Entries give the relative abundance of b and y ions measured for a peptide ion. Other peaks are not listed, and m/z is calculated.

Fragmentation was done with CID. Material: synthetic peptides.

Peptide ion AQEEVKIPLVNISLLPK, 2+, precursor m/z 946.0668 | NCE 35
• 1093.698;100 (y10)
• 798.436;50 (b7)
• 1206.782;24 (y11)
• 1334.768;18 (b12)
• 1334.877;18 (y12)
• 557.257;14 (b5)
• 557.366;14 (y5)
• 1647.968;13 (b15)
• 784.493;6 (y7)
• 685.352;6 (b6)
• 1107.641;6 (b10)
• 846.519;5 (y15^2)
• 458.188;5 (b4)
• 667.942;5 (y12^2)
• 1433.945;4 (y13)
• 1534.884;3 (b14)
• 670.450;3 (y6)
• 611.346;3 (b11^2)
• 883.561;2 (y8)
• 357.250;2 (y3)
• 1008.572;2 (b9)
• 470.334;2 (y4)
• 767.946;2 (b14^2)
• 1221.684;2 (b11)
• 910.548;2 (y16^2)
• 996.645;2 (y9)
• 711.404;1 (b13^2)
• 329.146;1 (b3)
• 895.488;1 (b8)
• 554.324;1 (b10^2)
• 1421.800;1 (b13)
• 1692.031;1 (y15)
• 603.895;1 (y11^2)
• 547.353;1 (y10^2)
• 442.284;1 (y8^2)
• 1562.988;1 (y14)
• 448.248;1 (b8^2)
• 1745.021;1 (b16)
• 498.826;1 (y9^2)

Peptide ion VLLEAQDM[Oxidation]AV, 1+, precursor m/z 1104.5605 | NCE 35
• 987.482;100 (b9)
• 916.444;34 (b8)
• 650.281;28 (y6)
• 769.409;23 (b7)
• 892.408;22 (y8)
• 654.382;18 (b6)
• 579.244;13 (y5)
• 779.324;12 (y7)
• 526.324;6 (b5)
• 455.286;3 (b4)
• 451.186;3 (y4)
• 1005.492;2 (y9)
• 336.159;1 (y3)
• 326.244;1 (b3)

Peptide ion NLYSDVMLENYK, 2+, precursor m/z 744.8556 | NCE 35
• 1261.577;100 (y10)
• 1098.514;88 (y9)
• 631.292;78 (y10^2)
• 797.386;64 (y6)
• 666.346;56 (y5)
• 692.325;52 (b6)
• 391.198;39 (b3)
• 553.262;38 (y4)
• 1065.492;36 (b9)
• 823.365;35 (b7)
• 1011.482;34 (y8)
• 424.219;24 (y3)
• 1342.598;18 (b11)
• 896.455;17 (y7)
• 936.450;15 (b8)
• 478.230;11 (b4)
• 1179.535;9 (b10)
• 593.257;7 (b5)
• 399.197;7 (y6^2)
• 549.760;7 (y9^2)
• 228.134;6 (b2)
• 310.176;5 (y2)
• 448.731;4 (y7^2)
• 506.244;3 (y8^2)
• 1374.661;1 (y11)

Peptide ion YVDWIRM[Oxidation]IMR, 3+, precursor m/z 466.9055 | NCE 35
• 568.789;100 (y8^2)
• 618.323;9 (y9^2)
• 263.139;7 (b2)
• 511.275;5 (y7^2)
• 418.236;4 (y6^2)
• 361.694;3 (y5^2)
• 417.219;2 (b6^2)
• 419.243;2 (y3)
• 378.166;2 (b3)
• 566.279;2 (y4)
• 175.119;1 (y1)
• 564.245;1 (b4)
• 835.464;1 (y6)
• 722.380;1 (y5)
• 612.799;1 (b9^2)
• 677.329;1 (b5)
• 306.159;1 (y2)
• 283.643;1 (y4^2)
• 490.737;1 (b7^2)
• 833.430;1 (b6)
• 210.125;1 (y3^2)

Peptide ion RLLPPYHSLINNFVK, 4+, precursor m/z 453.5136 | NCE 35
• 539.314;100 (b9^2)
• 666.359;90 (y11^2)
• 383.277;70 (b3)
• 476.926;59 (y12^3)
• 595.856;42 (b10^2)
• 621.336;38 (y5)
• 709.899;28 (b12^2)
• 435.587;26 (b11^3)
• 714.885;24 (y12^2)
• 522.624;19 (b13^3)
• 507.293;18 (y4)
• 652.877;17 (b11^2)
• 473.602;17 (b12^3)
• 311.171;13 (y5^2)
• 393.250;13 (y3)
• 246.181;12 (y2)
• 397.573;12 (b10^3)
• 240.668;10 (b4^2)
• 270.192;9 (b2)
• 555.647;8 (b14^3)
• 617.833;6 (y10^2)
• 467.771;5 (y8^2)
• 367.713;5 (y6^2)
• 439.256;4 (b7^2)
• 783.433;4 (b13^2)
• 192.142;3 (b3^2)
• 254.150;3 (y4^2)
• 147.113;2 (y1)
• 734.420;2 (y6)
• 482.772;2 (b8^2)
• 480.329;1 (b4)
• 289.195;1 (b5^2)
• 359.878;1 (b9^3)
• 424.255;1 (y7^2)
• 577.382;1 (b5)
• 197.128;1 (y3^2)
• 322.184;1 (b8^3)
• 514.621;1 (y13^3)
• 552.315;1 (y14^3)
• 357.870;1 (y9^3)
• 740.445;1 (b6)
• 412.224;1 (y10^3)
• 934.536;1 (y8)
• 1077.620;1 (b9)
• 964.536;1 (b8)

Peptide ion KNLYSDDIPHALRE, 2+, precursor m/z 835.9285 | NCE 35
• 722.394;100 (y6)
• 950.505;35 (y8)
• 949.463;30 (b8)
• 1152.564;27 (y10)
• 771.881;27 (y13^2)
• 762.402;20 (b13^2)
• 1315.628;17 (y11)
• 721.352;15 (b6)
• 1428.712;10 (y12)
• 1065.532;10 (y9)
• 488.283;8 (y4)
• 625.342;7 (y5)
• 1183.574;6 (b10)
• 1254.611;5 (b11)
• 1542.755;4 (y13)
• 417.246;4 (y3)
• 519.293;4 (b4)
• 658.318;4 (y11^2)
• 1367.695;3 (b12)
• 304.162;3 (y2)
• 606.325;2 (b5)
• 714.859;2 (y12^2)
• 1046.515;2 (b9)
• 356.229;2 (b3)
• 576.786;1 (y10^2)
• 533.270;1 (y9^2)
• 418.243;1 (y7^2)
• 475.235;1 (b8^2)
• 627.809;1 (b11^2)
• 592.291;1 (b10^2)
• 475.756;1 (y8^2)
• 684.351;1 (b12^2)
• 243.145;1 (b2)
• 835.478;1 (y7)
• 836.378;1 (b7)

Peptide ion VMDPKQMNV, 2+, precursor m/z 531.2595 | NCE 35
• 472.720;100 (b8^2)
• 481.725;60 (y8^2)
• 831.403;59 (y7)
• 716.376;32 (y6)
• 346.143;27 (b3)
• 416.205;16 (y7^2)
• 231.116;16 (b2)
• 830.390;12 (b7)
• 491.228;10 (y4)
• 232.129;8 (y2)
• 944.433;7 (b8)
• 699.349;7 (b6)
• 286.149;6 (b5^2)
• 443.196;5 (b4)
• 363.170;5 (y3)
• 571.291;4 (b5)
• 962.443;2 (y8)
• 358.692;2 (y6^2)
• 619.323;2 (y5)
• 310.165;2 (y5^2)
• 350.178;1 (b6^2)

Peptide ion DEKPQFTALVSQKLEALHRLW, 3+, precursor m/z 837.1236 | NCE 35
• 1069.099;100 (y18^2)
• 793.433;16 (b14^2)
• 956.544;6 (y16^2)
• 611.341;6 (y4)
• 1037.589;5 (y8)
• 924.505;5 (y7)
• 795.462;5 (y6)
• 883.010;4 (y15^2)
• 724.425;4 (y5)
• 474.282;3 (y3)
• 796.967;3 (y13^2)
• 1018.544;3 (b18^2)
• 740.425;2 (y12^2)
• 1096.595;2 (b19^2)
• 1165.684;2 (y9)
• 1020.573;2 (y17^2)
• 1129.589;2 (b10)
• 1133.147;2 (y19^2)
• 1380.775;2 (y11)
• 1030.520;1 (b9)
• 917.436;1 (b8)
• 647.375;1 (y10^2)
• 893.473;1 (b16^2)
• 736.891;1 (b13^2)
• 373.172;1 (b3)
• 373.179;1 (b6^2)
• 690.891;1 (y11^2)
• 583.346;1 (y9^2)
• 745.352;1 (b6)
• 519.298;1 (y8^2)
• 1344.679;1 (b12)
• 950.015;1 (b17^2)
• 846.399;1 (b7)
• 598.283;1 (b5)
• 1479.843;1 (y12)
• 1153.137;1 (b20^2)
• 1663.964;1 (y14)
• 318.181;1 (y2)
• 1216.621;1 (b11)
• 1293.743;1 (y10)
• 470.225;1 (b4)
• 608.814;1 (b11^2)
• 398.235;1 (y6^2)
• 1472.774;1 (b13)
• 565.298;1 (b10^2)
• 459.222;1 (b8^2)
• 1592.927;1 (y13)
• 1197.668;1 (y20^2)
• 362.716;1 (y5^2)
• 462.756;1 (y7^2)
• 306.174;1 (y4^2)
• 1765.012;1 (y15)
• 245.077;1 (b2)
• 1912.080;1 (y16)
• 1899.022;1 (b17)
• 1585.858;1 (b14)
• 1714.901;1 (b15)

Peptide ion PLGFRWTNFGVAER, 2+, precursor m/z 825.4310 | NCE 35
• 1079.527;100 (y9)
• 1475.743;83 (b13)
• 893.448;41 (y8)
• 571.335;38 (b5)
• 1275.663;32 (b11)
• 720.363;31 (y12^2)
• 678.357;30 (y6)
• 792.400;23 (y7)
• 1176.595;22 (b10)
• 531.289;22 (y5)
• 972.505;20 (b8)
• 1346.700;20 (b12)
• 776.905;19 (y13^2)
• 1119.573;16 (b9)
• 588.801;15 (b10^2)
• 757.414;10 (b6)
• 618.318;10 (y10^2)
• 691.852;9 (y11^2)
• 375.199;9 (y3)
• 858.462;8 (b7)
• 638.335;6 (b11^2)
• 738.375;6 (b13^2)
• 474.267;6 (y4)
• 268.166;6 (b3)
• 673.854;5 (b12^2)
• 415.234;5 (b4)
• 304.162;4 (y2)
• 560.290;3 (b9^2)
• 486.756;3 (b8^2)
• 540.267;2 (y9^2)
• 1439.718;1 (y12)
• 1235.628;1 (y10)
• 1382.696;1 (y11)
• 447.227;1 (y8^2)

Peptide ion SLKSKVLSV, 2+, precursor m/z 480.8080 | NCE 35
• 205.118;100 (y2)
• 422.269;70 (b8^2)
• 380.750;65 (y7^2)
• 632.398;49 (y6)
• 760.493;35 (y7)
• 843.530;29 (b8)
• 756.498;26 (b7)
• 643.414;19 (b6)
• 201.123;16 (b2)
• 378.753;11 (b7^2)
• 416.250;6 (b4)
• 437.292;6 (y8^2)
• 544.345;6 (b5)
• 545.366;5 (y5)
• 318.202;4 (y3)
• 417.271;2 (y4)
• 329.218;1 (b3)
• 272.676;1 (b5^2)
• 273.186;1 (y5^2)

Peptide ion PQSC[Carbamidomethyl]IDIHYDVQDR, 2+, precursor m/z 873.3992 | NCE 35
• 932.422;100 (y7)
• 1045.506;71 (y8)
• 760.844;61 (y12^2)
• 795.363;58 (y6)
• 1160.533;56 (y9)
• 701.292;51 (b6)
• 517.273;48 (y4)
• 632.300;34 (y5)
• 951.435;34 (b8)
• 1229.526;33 (b10)
• 1520.680;28 (y12)
• 1114.499;26 (b9)
• 1571.679;22 (b13)
• 1273.617;16 (y10)
• 814.376;15 (b7)
• 1328.594;14 (b11)
• 418.204;14 (y3)
• 586.265;14 (b5)
• 824.873;14 (y13^2)
• 1433.648;8 (y11)
• 473.181;8 (b4)
• 717.328;7 (y11^2)
• 786.343;7 (b13^2)
• 313.151;6 (b3)
• 1456.653;5 (b12)
• 476.221;5 (b8^2)
• 637.312;3 (y10^2)
• 290.146;3 (y2)
• 615.266;2 (b10^2)
• 523.257;2 (y8^2)
• 580.770;2 (y9^2)
• 466.715;1 (y7^2)
• 1648.738;1 (y13)

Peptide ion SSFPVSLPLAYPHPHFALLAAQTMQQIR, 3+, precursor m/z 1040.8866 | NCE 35
• 928.514;100 (b9)
• 1259.667;88 (b12)
• 1302.199;83 (y23^2)
• 975.504;59 (y8)
• 1400.260;55 (y25^2)
• 931.496;44 (y16^2)
• 980.023;44 (y17^2)
• 776.408;41 (y6)
• 1159.625;39 (y10)
• 675.361;38 (y5)
• 1162.614;37 (b11)
• 904.467;37 (y7)
• 1353.199;36 (b25^2)
• 1097.073;36 (y19^2)
• 1343.746;34 (y12)
• 718.377;34 (b7)
• 1173.126;30 (b22^2)
• 544.320;28 (y4)
• 672.377;26 (y12^2)
• 999.551;26 (b10)
• 1109.096;24 (b21^2)
• 1046.541;24 (y9)
• 605.293;24 (b6)
• 518.261;22 (b5)
• 889.457;20 (b16^2)
• 1396.726;17 (b13)
• 862.967;15 (y15^2)
• 1223.650;13 (b23^2)
• 815.430;11 (b8)
• 815.922;11 (b15^2)
• 1724.927;10 (y15)
• 1417.228;10 (b26^2)
• 416.262;10 (y3)
• 1490.815;10 (y13)
• 747.393;10 (b14^2)
• 924.975;9 (b17^2)
• 488.256;9 (y8^2)
• 1493.779;9 (b14)
• 1351.734;9 (y24^2)
• 419.193;7 (b4)
• 322.140;6 (b3)
• 745.911;6 (y13^2)
• 1627.874;4 (y14)
• 1959.038;4 (y17)
• 580.316;3 (y10^2)
• 1848.943;2 (b17)
• 523.774;2 (y9^2)
• 338.184;1 (y5^2)
• 1630.838;1 (b15)

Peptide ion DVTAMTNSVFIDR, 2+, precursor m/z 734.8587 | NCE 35
• 550.298;100 (y4)
• 951.489;82 (y8)
• 1082.530;47 (y9)
• 850.442;43 (y7)
• 627.811;41 (y11^2)
• 619.276;35 (b6)
• 919.419;29 (b9)
• 403.230;26 (y3)
• 518.228;23 (b5)
• 290.146;22 (y2)
• 649.367;21 (y5)
• 1179.571;19 (b11)
• 1153.567;17 (y10)
• 1066.487;17 (b10)
• 387.187;14 (b4)
• 820.351;11 (b8)
• 316.150;9 (b3)
• 1254.615;7 (y11)
• 541.769;6 (y9^2)
• 1294.598;4 (b12)
• 577.287;4 (y10^2)
• 215.103;2 (b2)
• 476.248;1 (y8^2)
• 368.703;1 (y6^2)
• 1353.683;1 (y12)